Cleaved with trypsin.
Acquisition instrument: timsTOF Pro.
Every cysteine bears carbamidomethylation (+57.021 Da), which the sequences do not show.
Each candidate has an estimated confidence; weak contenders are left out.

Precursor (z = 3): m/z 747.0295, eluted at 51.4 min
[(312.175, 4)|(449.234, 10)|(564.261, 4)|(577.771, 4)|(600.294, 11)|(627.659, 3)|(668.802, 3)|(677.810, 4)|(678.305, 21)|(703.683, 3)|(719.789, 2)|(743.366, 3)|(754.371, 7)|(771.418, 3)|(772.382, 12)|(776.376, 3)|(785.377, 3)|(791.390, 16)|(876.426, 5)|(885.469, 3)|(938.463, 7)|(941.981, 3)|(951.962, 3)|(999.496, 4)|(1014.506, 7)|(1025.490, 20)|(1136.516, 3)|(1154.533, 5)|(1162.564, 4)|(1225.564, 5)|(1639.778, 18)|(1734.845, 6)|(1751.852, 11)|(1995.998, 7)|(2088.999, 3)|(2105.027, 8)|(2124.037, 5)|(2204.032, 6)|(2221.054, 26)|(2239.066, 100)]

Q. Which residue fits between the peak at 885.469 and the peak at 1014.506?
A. The spacing of 129.037 matches glutamate (E), whose residue mass is 129.043.

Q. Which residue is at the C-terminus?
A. That is arginine (R).

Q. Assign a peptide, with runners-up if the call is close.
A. DQDKIATLEAESFINDHHR, very high, 99%

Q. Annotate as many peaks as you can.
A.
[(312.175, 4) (y2)|(449.234, 10) (y3)|(564.261, 4) (y4)|(577.771, 4) (y9 2+)|(600.294, 11) (b5)|(627.659, 3) (y16 3+)|(668.802, 3) (y11-H2O 2+)|(677.810, 4) (y11 2+)|(678.305, 21) (y5)|(703.683, 3) (?)|(719.789, 2) (?)|(743.366, 3) (?)|(754.371, 7) (b7-H2O)|(771.418, 3) (?)|(772.382, 12) (b7)|(776.376, 3) (?)|(785.377, 3) (?)|(791.390, 16) (y6)|(876.426, 5) (?)|(885.469, 3) (b8)|(938.463, 7) (y7)|(941.981, 3) (?)|(951.962, 3) (?)|(999.496, 4) (?)|(1014.506, 7) (b9)|(1025.490, 20) (y8)|(1136.516, 3) (y9-H2O)|(1154.533, 5) (y9)|(1162.564, 4) (?)|(1225.564, 5) (y10)|(1639.778, 18) (y14)|(1734.845, 6) (y15-H2O)|(1751.852, 11) (?)|(1995.998, 7) (y17)|(2088.999, 3) (?)|(2105.027, 8) (?)|(2124.037, 5) (y18)|(2204.032, 6) (?)|(2221.054, 26) (?)|(2239.066, 100) (precursor)]